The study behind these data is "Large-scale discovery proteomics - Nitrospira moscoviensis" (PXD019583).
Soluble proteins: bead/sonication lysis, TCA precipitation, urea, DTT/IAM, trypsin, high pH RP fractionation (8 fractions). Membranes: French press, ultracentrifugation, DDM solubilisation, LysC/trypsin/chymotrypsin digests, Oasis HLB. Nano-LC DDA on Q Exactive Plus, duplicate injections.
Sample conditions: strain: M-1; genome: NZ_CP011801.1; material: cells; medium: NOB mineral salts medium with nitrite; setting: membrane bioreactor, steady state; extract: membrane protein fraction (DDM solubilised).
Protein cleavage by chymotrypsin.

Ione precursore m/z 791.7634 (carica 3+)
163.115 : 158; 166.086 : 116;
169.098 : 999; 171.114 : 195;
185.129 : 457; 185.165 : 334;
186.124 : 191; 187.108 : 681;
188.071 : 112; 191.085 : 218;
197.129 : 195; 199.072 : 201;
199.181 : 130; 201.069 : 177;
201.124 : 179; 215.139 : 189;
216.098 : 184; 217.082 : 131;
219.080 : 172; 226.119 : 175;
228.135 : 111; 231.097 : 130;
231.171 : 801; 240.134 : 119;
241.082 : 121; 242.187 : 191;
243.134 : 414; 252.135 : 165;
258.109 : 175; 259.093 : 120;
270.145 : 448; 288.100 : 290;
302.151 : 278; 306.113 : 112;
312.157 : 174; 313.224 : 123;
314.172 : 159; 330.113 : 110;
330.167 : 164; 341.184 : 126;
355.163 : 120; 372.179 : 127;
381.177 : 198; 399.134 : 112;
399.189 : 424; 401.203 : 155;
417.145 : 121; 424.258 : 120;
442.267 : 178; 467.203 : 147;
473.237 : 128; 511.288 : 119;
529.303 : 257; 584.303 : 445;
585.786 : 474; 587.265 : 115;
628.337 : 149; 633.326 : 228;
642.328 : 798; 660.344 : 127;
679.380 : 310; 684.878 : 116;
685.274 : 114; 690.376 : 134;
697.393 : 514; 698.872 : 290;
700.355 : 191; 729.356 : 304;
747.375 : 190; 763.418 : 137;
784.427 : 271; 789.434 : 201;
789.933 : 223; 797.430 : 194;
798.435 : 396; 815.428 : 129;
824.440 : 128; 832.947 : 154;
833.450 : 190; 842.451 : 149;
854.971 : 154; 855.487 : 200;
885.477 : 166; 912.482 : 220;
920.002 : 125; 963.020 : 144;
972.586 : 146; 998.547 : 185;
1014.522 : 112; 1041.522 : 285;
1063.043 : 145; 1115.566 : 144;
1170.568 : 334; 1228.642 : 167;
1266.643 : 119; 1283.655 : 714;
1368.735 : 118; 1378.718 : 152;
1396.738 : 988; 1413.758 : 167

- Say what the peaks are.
  231.171 y2 +VL, 169.098 b2 +PA, 270.145 b3 +T, 399.189 b4 +E, 584.303 b6 +GK, 697.393 b7 +L, 784.427 b8 +S, 912.482 b9 +Q, 1041.522 b10 +E, 1170.568 b11 +E, 585.786 b11^2+, 1283.655 b12 +L, 642.328 b12^2+, 1396.738 b13 +I, 698.872 b13^2+, 798.435 b15^2+ +KA, 854.971 b16^2+ +I, 963.020 b18^2+ +ES, 252.135 b3-H2O, 381.177 b4-H2O, 679.380 b7-H2O, 633.326 b12-H2O^2+, 1378.718 b13-H2O, 789.434 b15-H2O^2+, 789.933 b15-NH3^2+, 1063.043 b20-H2O^2+, 1368.735 a13, 185.129 AI internal, 186.124 GK internal, 187.108 SV internal, 191.085 SM-CO internal, 199.072 ES-H2O internal, 201.069 SM-H2O internal, 201.124 LS internal, 215.139 EL-CO internal, 216.098 SQ internal, 217.082 ES internal, 219.080 SM internal, 231.097 TE internal, 241.082 EE-H2O internal, 242.187 KL internal, 243.134 EL internal, 258.109 QE internal, 259.093 EE internal, 288.100 SMS-H2O internal, 306.113 SMS internal, 312.157 IES-H2O internal, 313.224 IKA internal, 314.172 AIE internal, 330.167 IES internal, 372.179 EEL internal, 401.203 AIES internal, 442.267 KAIE internal

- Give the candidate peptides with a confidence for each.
  1. PATEGKLSQEELIKAIESMSVL (prob. 99%)

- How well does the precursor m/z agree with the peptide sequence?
  The m/z should be 791.7576 in theory, so the error is +7.4 ppm.